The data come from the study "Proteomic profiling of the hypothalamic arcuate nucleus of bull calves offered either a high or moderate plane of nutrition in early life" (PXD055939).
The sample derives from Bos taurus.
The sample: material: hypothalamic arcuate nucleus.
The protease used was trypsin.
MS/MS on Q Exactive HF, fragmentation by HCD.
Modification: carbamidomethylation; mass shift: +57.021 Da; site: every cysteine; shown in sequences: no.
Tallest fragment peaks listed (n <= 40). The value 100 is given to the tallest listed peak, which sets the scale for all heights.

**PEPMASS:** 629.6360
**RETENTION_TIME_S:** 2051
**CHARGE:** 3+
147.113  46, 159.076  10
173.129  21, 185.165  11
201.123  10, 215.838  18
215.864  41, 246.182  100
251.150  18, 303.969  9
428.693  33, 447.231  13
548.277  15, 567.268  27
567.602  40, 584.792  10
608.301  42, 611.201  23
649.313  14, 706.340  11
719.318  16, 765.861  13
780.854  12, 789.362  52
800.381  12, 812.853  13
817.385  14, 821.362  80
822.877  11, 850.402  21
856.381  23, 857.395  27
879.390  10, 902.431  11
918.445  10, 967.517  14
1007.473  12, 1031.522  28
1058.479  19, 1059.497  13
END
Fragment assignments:
ion	m/z
y1 +K	147.113
y2 +V	246.182
y6	719.318
y7 +H	856.381
y7++	428.693
b7	817.385
b8 +T	918.445
b9 +I	1031.522
b10++ +H	584.792
b11++ +E	649.313
b12++ +N	706.340
b14++ +DD	821.362
b9-CH4SO	967.517
b14-NH3++	812.853
p-CH4SO+++	608.301
internal-IH	251.150
Sequence: LGLM(ox)RDDTIHENDDVK
Confidence: near certain, 99%
Modified residues: oxidation on M4
Formula: C77H127N23O30S
Theoretical neutral mass: 1885.8840 Da
Bond coverage: 8 of 15
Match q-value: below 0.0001
Source protein: Cytochrome b-c1 complex subunit 7 (UQCRB, P00129)
Protein positions: 30-45
Species: Bos taurus
Measured neutral mass: 1885.886 Da